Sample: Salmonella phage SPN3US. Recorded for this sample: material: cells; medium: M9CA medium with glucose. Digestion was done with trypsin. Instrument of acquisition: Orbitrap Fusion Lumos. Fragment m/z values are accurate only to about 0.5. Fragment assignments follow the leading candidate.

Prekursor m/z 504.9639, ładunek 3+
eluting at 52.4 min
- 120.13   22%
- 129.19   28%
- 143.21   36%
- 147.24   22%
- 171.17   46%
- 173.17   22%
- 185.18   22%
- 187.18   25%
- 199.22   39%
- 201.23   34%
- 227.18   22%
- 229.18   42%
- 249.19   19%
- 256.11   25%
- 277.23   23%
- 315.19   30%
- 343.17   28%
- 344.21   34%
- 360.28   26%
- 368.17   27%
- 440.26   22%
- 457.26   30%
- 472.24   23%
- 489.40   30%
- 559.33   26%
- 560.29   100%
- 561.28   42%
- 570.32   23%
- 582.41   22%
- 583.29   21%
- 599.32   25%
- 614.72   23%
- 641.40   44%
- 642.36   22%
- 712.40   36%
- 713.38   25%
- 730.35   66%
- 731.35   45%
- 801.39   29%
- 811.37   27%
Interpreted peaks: y1 +K = 147.24, y3 +NV = 360.28, y4 +E = 489.40, y5 +A = 560.29, y7 +GI = 730.35, y8 +A = 801.39, b3 +SK(cam)A = 344.21, b4 +I = 457.26, b5 +L = 570.32, b6 +A = 641.40, b7 +A = 712.40, y3-NH3 = 343.17, b2-NH3 = 256.11, b4-NH3 = 440.26, b4++ or y2-NH3 = 229.18, y10++ or y4-NH3 = 472.24, y5 iso1 = 561.28, b6 iso1 = 642.36
Sequence: SK(cam)AILAAAGIAENVK
Confidence in the match: 0.70
Neutral mass: 1511.870 Da